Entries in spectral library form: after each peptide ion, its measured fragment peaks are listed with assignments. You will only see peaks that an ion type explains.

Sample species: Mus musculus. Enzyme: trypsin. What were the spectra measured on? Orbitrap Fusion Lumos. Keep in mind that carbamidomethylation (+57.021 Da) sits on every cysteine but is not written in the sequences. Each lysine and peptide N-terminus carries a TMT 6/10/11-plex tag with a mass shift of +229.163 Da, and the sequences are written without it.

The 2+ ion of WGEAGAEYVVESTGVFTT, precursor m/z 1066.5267
120.081 24 F immonium
136.076 56 Y immonium
159.077 4 int(TG)
171.149 4 int(VV-CO)
199.144 5 int(VV)
221.113 4 y2
221.129 7 int(FT-CO)
229.119 7 int(VE)
230.170 33 tag ion
249.124 8 int(FT)
258.145 4 int(TGV)
350.171 5 y3-H2O
416.250 10 b1
473.272 4 b2
574.320 6 a3
602.314 19 b3
673.351 13 b4
730.373 21 b5
773.416 9 a6
801.410 29 b6
902.458 12 a7
930.452 100 b7
1093.515 58 b8
1164.589 4 a9
1165.589 5 a9 iso1
1192.583 24 b9
1291.651 5 b10
Estimated confidence: 99%